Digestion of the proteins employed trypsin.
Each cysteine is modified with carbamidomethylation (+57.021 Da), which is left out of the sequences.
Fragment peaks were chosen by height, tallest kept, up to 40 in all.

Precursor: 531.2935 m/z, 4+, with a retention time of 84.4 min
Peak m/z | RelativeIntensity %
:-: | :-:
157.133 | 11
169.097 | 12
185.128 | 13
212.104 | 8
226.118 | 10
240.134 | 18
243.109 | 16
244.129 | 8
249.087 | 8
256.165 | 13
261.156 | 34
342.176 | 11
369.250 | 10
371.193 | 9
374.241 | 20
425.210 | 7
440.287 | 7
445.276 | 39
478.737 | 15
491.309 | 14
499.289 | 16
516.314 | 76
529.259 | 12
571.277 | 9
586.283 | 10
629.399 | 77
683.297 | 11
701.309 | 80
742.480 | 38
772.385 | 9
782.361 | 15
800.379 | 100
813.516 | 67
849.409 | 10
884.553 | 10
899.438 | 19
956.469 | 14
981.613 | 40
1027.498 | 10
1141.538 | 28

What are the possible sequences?
DGEKVGDVVGANPAAILAALNK (99%)

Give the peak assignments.
157.133 → int(AI-CO)
169.097 → int(PA)
185.128 → int(AI)
212.104 → int(NP)
240.134 → int(PAA)
243.109 → int(GAN)
244.129 → y2-NH3
256.165 → int(VVG)
261.156 → y2
342.176 → int(VGAN)
369.250 → int(AAIL)
371.193 → int(VGDV)
374.241 → y3
445.276 → y4
478.737 → b10²⁺
491.309 → y10²⁺
499.289 → y5-NH3
516.314 → y5
529.259 → b5
571.277 → b12²⁺
586.283 → b6
629.399 → y6
683.297 → b7-H2O
701.309 → b7
742.480 → y7
772.385 → a8
782.361 → b8-H2O
800.379 → b8
813.516 → y8
884.553 → y9
899.438 → b9
956.469 → b10
981.613 → y10
1027.498 → b11
1141.538 → b12

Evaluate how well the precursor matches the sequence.
The calculated m/z comes out at 531.2930, for an error of +0.9 ppm.